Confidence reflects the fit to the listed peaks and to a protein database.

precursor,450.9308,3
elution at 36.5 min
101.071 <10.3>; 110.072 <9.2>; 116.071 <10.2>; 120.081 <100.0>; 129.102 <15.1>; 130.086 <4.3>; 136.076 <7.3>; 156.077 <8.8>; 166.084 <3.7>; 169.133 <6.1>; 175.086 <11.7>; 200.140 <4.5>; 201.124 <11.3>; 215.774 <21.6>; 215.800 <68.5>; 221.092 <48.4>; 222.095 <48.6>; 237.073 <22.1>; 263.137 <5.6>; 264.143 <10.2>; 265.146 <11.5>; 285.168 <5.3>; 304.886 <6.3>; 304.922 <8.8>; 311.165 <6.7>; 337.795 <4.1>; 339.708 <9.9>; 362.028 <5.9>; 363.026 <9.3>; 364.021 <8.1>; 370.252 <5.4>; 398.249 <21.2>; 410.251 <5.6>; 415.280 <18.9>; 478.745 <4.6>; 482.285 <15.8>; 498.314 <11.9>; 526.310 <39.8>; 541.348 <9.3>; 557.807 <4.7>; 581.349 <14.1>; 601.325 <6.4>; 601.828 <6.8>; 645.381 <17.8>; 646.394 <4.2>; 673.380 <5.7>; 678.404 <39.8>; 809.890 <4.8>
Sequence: RAGLQFPVGRIH, confident
Monoisotopic mass: 1349.7680 Da | Matched intensity: 43% | Observed mass: 1349.771 Da | Order not shown by the fragments: R1-G3, G9-I11
Annotation: 101.071 -> immonium Q, 110.072 -> immonium H, 120.081 -> immonium F, 156.077 -> y1, 285.168 -> b3, 339.708 -> y6 2+, 398.249 -> b4, 410.251 -> internal PVGR, 482.285 -> y4, 498.314 -> a5, 526.310 -> b5, 581.349 -> y5, 645.381 -> a6, 673.380 -> b6, 678.404 -> y6

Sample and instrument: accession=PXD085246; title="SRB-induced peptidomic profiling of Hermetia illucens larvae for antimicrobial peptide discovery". Origin (species): Hermetia illucens. The sample: material: whole larvae; time: fifth-instar larvae, 24 h after challenge; treatment: untreated control; extract: 8 M urea lysate, ultrafiltration filtrate (peptides). The peptides were analyzed without enzymatic digestion. The instrument was Q Exactive HF-X, and the fragmentation method was HCD.